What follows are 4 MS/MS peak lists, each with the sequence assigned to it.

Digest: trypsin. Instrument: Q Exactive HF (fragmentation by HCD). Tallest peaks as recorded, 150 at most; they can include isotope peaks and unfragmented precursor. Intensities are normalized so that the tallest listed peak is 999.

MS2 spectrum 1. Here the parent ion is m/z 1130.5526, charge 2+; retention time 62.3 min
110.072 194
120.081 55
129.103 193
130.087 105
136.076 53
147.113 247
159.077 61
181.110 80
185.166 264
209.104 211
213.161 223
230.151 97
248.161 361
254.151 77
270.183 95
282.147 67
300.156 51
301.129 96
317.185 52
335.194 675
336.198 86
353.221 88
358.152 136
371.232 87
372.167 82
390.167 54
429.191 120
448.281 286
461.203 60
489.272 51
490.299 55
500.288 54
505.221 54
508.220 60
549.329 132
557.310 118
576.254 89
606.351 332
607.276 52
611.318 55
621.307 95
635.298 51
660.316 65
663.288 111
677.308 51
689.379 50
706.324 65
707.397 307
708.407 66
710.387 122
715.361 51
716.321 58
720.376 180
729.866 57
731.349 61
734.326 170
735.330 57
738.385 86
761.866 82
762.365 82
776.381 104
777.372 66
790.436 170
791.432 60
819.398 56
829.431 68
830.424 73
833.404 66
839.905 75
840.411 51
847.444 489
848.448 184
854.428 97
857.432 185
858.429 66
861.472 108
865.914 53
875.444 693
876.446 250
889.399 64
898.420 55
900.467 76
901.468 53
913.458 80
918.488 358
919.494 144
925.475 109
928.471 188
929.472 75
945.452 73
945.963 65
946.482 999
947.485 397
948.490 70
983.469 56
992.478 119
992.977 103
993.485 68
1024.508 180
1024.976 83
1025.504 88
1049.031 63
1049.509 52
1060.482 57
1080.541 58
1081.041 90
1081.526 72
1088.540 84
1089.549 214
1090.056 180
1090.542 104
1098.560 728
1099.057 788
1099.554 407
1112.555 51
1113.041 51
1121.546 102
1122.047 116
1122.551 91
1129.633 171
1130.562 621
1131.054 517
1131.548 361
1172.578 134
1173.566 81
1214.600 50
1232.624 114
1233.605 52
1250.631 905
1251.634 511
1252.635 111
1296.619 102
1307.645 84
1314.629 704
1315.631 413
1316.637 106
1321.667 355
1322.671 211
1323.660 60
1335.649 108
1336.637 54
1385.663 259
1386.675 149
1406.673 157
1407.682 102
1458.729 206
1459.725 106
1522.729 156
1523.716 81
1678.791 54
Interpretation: VLGTFGYHAPEYAM(+15.99)TGTLSTK 0.99
Modifications: oxidation on M14 | Cleavages seen: 16 of 20 | From protein: Receptor-like cytoplasmic kinase 1 (CARK1, Q9LUT0) | Residues whose order the peaks leave open: V1-L2, F5-Y7, P10-E11
What each peak is: Imm-H (110.07), Imm-F (120.08), y1-H2O (129.10), y1-NH3 (130.09), Imm-Y (136.08), y1 (147.11), internal GT (159.08), internal HA-CO (181.11), a2 (185.17), internal HA (209.10), b2 (213.16), y2-H2O (230.15), y2 (248.16), b3 (270.18), internal YH (301.13), y3-H2O (317.19), y3 (335.19), y3 13C (336.20), b4-H2O (353.22), internal GYH (358.15), b4 (371.23), internal YHA (372.17), internal PEY (390.17), internal GYHA (429.19), y4 (448.28), internal APEY (461.20), b5-H2O (500.29), internal FGYH (505.22), y5 (549.33), b6-H2O (557.31), y6 (606.35), y7-H2O (689.38), y7 (707.40), y7 13C (708.41), a7 (710.39), b7-H2O (720.38), y14-CH4SO(2+) (729.87), b7 (738.39), y14(2+) (761.87), y14(2+) 13C (762.37), y8-CH4SO (790.44), a8 (847.44), a8 13C (848.45), y8 (854.43), b8-H2O (857.43), b8-H2O 13C (858.43), y9-CH4SO (861.47), b8 (875.44), b8 13C (876.45), a9 (918.49), a9 13C (919.49), y9 (925.48), b9-H2O (928.47), b9-H2O 13C (929.47), y17(2+) (945.45), b9 (946.48), b9 13C (947.49), b9 13C2 (948.49), y10 (1088.54), prec-CH4SO(2+) (1098.56), prec-CH4SO(2+) 13C (1099.06), prec-CH4SO(2+) 13C2 (1099.55), prec-H2O(2+) (1121.55), prec-H2O(2+) 13C (1122.05), prec-H2O(2+) 13C2 (1122.55), prec(2+) (1130.56), prec(2+) 13C (1131.05), prec(2+) 13C2 (1131.55), b11 (1172.58), y12-CH4SO (1250.63), y12-CH4SO 13C (1251.63), y12-CH4SO 13C2 (1252.64), y12-H2O (1296.62), a12 (1307.65), y12 (1314.63), y12 13C (1315.63), y12 13C2 (1316.64), y13-CH4SO (1321.67), y13-CH4SO 13C (1322.67), b12 (1335.65), y13 (1385.66), y13 13C (1386.68), b13 (1406.67), b13 13C (1407.68), y14-CH4SO (1458.73), y14-CH4SO 13C (1459.73), y14 (1522.73)

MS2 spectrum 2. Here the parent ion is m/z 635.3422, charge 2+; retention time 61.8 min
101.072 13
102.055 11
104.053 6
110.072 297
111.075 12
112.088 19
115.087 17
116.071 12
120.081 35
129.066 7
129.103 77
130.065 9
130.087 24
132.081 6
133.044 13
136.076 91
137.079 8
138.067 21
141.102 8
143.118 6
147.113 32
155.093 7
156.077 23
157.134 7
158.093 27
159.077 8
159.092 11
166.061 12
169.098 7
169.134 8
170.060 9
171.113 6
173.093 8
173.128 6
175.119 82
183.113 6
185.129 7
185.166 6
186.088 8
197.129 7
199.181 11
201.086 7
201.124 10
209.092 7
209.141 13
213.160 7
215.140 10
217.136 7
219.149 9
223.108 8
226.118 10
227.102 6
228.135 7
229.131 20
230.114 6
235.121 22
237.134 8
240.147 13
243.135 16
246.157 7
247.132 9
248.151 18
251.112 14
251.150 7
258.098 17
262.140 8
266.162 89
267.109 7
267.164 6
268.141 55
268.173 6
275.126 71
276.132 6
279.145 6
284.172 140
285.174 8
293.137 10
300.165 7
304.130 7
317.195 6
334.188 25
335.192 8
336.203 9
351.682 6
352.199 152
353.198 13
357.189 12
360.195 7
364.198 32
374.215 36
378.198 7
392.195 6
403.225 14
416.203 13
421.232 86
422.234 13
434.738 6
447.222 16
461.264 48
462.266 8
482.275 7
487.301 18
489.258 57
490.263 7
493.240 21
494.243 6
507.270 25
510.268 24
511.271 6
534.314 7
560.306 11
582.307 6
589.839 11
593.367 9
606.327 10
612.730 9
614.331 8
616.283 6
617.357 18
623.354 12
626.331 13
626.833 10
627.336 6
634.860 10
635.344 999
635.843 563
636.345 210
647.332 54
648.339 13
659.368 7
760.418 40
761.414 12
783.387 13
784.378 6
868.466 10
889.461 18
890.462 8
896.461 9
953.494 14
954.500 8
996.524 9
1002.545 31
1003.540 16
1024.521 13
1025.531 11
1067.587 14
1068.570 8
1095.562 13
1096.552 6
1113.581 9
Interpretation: (-17.03)-QRLEIC(+57.02)IGAAR 0.99
Modifications: cyclisation to pyroglutamate on the N-terminus and carbamidomethylation on C6 | Cleavages seen: 9 of 10 | Residues whose order the peaks leave open: Q1-R2
What each peak is: Imm-Q (101.07), Imm-E (102.06), Imm-R-NH3 (112.09), Imm-C(cam) (133.04), y1-NH3 (158.09), y1 (175.12), y2-NH3 (229.13), a2 (240.15), y2 (246.16), b2-NH3 (251.11), b2 (268.14), y3-NH3 (300.17), y3 (317.20), y4-NH3 (357.19), b3-NH3 (364.20), y4 (374.22), b6(2+) (392.20), a4 (482.28), y5 (487.30), b4-NH3 (493.24), b4-NH3 13C (494.24), b4 (510.27), b4 13C (511.27), b5-NH3 (606.33), b5 (623.35), prec-H2O(2+) (626.33), prec-H2O(2+) 13C (626.83), prec-H2O(2+) 13C2 (627.34), prec(2+) (635.34), prec(2+) 13C (635.84), prec(2+) 13C2 (636.35), y6 (647.33), y6 13C (648.34), y7 (760.42), b6 (783.39), y8 (889.46), y8 13C (890.46), b7 (896.46), b8 (953.49), b8 13C (954.50), y9 (1002.55), y9 13C (1003.54), b9 (1024.52), b9 13C (1025.53), b10 (1095.56)

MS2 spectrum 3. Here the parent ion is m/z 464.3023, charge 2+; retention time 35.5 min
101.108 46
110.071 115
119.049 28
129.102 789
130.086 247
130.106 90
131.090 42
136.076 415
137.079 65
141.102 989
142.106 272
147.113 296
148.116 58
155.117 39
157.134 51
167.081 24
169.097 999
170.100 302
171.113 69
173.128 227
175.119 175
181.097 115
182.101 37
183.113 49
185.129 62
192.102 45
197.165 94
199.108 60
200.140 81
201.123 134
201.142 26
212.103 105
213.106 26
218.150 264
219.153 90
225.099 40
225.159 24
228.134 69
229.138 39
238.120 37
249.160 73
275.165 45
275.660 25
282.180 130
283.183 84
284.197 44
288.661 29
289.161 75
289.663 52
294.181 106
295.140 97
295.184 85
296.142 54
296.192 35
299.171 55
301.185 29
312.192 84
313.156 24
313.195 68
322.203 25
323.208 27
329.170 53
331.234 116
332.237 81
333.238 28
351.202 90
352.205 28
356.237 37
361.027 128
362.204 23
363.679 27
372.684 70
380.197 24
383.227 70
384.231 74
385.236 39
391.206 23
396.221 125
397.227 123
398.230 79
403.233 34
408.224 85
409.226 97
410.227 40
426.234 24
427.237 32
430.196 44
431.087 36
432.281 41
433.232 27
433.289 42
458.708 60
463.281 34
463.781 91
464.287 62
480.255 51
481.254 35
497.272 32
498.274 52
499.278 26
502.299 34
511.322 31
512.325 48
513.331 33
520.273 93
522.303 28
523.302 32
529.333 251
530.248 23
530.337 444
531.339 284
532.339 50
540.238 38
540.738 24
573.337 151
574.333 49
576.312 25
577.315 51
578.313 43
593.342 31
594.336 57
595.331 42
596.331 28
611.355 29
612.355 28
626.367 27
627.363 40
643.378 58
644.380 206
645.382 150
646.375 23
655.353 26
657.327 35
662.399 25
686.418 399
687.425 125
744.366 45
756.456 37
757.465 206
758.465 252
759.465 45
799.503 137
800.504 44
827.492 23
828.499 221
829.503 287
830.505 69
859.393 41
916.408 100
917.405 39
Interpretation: KIIAVIDR 0.90
Modifications: none | Cleavages seen: 6 of 7 | Residues whose order the peaks leave open: I6-D7
What each peak is: a1 (101.11), y1 (175.12), b2-NH3 (225.16), y3 (403.23), y4 (502.30), y5 (573.34), y6 (686.42), y6 13C (687.43), y7 (799.50), y7 13C (800.50)

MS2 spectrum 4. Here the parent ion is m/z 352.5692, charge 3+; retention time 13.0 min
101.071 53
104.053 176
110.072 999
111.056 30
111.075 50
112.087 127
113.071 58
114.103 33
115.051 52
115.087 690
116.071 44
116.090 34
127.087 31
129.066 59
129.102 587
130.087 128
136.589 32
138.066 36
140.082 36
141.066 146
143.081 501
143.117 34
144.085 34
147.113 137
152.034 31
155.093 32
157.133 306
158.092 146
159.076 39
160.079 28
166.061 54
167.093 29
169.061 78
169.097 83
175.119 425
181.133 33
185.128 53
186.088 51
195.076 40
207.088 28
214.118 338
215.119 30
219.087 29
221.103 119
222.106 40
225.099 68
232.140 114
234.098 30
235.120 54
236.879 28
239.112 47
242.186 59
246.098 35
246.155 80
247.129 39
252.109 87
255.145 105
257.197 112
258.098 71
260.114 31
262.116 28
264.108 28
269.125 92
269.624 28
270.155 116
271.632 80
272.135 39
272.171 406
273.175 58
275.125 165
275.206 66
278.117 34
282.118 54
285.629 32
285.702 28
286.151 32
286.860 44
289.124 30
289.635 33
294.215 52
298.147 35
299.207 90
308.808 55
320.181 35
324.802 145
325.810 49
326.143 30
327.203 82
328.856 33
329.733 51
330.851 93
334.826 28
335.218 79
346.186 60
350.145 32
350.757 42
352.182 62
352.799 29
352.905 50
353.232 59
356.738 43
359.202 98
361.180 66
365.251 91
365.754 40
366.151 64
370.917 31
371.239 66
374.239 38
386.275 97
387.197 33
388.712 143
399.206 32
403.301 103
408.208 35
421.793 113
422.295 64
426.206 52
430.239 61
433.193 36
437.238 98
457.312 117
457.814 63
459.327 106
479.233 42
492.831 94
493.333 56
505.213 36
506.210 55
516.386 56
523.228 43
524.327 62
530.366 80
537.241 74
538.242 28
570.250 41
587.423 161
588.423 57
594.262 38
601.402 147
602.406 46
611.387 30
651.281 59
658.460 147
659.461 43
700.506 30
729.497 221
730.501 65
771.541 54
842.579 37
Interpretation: AGNLIAKLKK 0.90
Modifications: none | Cleavages seen: 7 of 9 | Residues whose order the peaks leave open: N3-L4, K7-L8
What each peak is: a2 (101.07), b2-H2O (111.06), b2 (129.07), y1-H2O (129.10), y1-NH3 (130.09), y1 (147.11), b3-H2O (225.10), y2-H2O (257.20), y2 (275.21), y5-NH3(2+) (285.70), y5(2+) (294.22), y6(2+) (350.76), y9(2+) (492.83), y9(2+) 13C (493.33), y4 (516.39), y5 (587.42), y5 13C (588.42), y6 (700.51)